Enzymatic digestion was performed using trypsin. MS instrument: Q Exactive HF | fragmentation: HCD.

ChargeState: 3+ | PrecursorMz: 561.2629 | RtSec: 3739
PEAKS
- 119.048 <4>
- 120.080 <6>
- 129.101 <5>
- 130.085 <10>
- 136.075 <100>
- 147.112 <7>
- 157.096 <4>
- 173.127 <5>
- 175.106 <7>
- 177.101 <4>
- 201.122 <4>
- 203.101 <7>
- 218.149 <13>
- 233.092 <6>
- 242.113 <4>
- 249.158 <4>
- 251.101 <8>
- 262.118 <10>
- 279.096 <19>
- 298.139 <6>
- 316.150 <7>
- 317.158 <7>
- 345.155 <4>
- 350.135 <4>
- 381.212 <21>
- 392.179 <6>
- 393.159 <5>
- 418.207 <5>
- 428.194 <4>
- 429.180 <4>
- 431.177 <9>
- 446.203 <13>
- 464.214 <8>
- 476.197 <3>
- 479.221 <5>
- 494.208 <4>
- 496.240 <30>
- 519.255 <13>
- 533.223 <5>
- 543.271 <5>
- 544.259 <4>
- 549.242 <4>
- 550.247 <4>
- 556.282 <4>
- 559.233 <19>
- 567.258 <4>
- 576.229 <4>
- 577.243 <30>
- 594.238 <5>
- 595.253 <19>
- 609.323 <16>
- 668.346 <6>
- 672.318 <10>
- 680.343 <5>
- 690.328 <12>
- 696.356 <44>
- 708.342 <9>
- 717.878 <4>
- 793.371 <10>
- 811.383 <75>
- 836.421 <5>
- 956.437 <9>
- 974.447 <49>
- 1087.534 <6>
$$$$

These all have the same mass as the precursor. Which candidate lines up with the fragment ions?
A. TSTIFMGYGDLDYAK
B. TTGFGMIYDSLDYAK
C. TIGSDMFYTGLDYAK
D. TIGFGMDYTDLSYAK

B; TTGFGMIYDSLDYAK. Per candidate, the matched b and y ions number 5 for A, 13 for B, 5 for C and 4 for D.

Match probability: 0.99
Fragment ions: 120.08: immonium F, 129.10: y(1)-H2O, 130.09: y(1)-NH3, 136.08: immonium Y, 147.11: y(1), 175.11: a(2), 201.12: y(2)-NH3, 203.10: b(2), 218.15: y(2), 242.11: b(3)-H2O, 251.10: internal-YD-CO, 262.12: internal-GFG, 279.10: internal-YD, 298.14: internal-DSL-H2O, 316.15: internal-DSL, 350.14: internal-DYA, 381.21: y(3), 392.18: internal-IYD, 393.16: internal-GFGM, 431.18: internal-DSLD, 446.20: b(5)-H2O, 464.21: b(5), 496.24: y(4), 567.26: a(6), 577.24: b(6)-H2O, 595.25: b(6), 609.32: y(5), 680.34: a(7), 690.33: b(7)-H2O, 696.36: y(6), 708.34: b(7), 793.37: y(7)-H2O, 811.38: y(7), 956.44: y(8)-H2O, 974.45: y(8), 1087.53: y(9)